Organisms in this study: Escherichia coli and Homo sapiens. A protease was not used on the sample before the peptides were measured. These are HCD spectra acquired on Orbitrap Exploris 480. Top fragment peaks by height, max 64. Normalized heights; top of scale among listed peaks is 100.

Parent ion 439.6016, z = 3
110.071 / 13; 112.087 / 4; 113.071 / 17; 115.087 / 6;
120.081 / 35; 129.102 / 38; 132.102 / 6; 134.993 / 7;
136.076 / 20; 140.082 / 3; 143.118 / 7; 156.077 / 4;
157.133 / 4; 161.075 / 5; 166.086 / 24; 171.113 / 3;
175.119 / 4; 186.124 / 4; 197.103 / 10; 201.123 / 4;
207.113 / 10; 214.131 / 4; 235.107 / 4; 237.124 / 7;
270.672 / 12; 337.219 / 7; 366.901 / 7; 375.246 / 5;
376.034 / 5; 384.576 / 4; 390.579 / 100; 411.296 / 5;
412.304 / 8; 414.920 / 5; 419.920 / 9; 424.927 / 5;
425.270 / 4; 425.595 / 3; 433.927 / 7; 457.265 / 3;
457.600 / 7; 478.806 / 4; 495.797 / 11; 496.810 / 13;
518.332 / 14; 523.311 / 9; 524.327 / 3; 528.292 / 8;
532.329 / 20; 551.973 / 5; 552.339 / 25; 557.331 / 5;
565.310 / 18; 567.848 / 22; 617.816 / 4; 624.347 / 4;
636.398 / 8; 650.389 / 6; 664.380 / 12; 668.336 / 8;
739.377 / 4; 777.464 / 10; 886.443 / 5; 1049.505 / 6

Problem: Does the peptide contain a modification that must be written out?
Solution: No modification to report.

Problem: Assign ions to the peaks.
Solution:
* 166.086 = y(1)+
* 237.124 = y(2)+
* 565.310 = y(5)+
* 664.380 = y(6)+
* 777.464 = y(7)+
* 495.797 = y(9)++
* 552.339 = y(10)++
* 214.131 = b(2)+
* 270.672 = b(5)++
* 197.103 = b(2)-NH3+
* 523.311 = b(5)-NH3+
* 636.398 = b(6)-NH3+
* 496.810 = b(9)-NH3++
* 532.329 = b(10)-NH3++
* 567.848 = b(11)-NH3++
* 433.927 = precursor-NH3+++
* 112.087 = imm(R-NH3)
* 120.081 = imm(F)

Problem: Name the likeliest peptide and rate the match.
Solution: GRIGRLVTRAAF (0.99)
Looks chimeric with: GMAYTGKYFDKASYR, charge 4, m/z 440.21; its peaks: y(1)+ 175.119, y(5)+ 624.347, y(6)+ 739.377, y(7)+ 886.443, y(8)+ 1049.505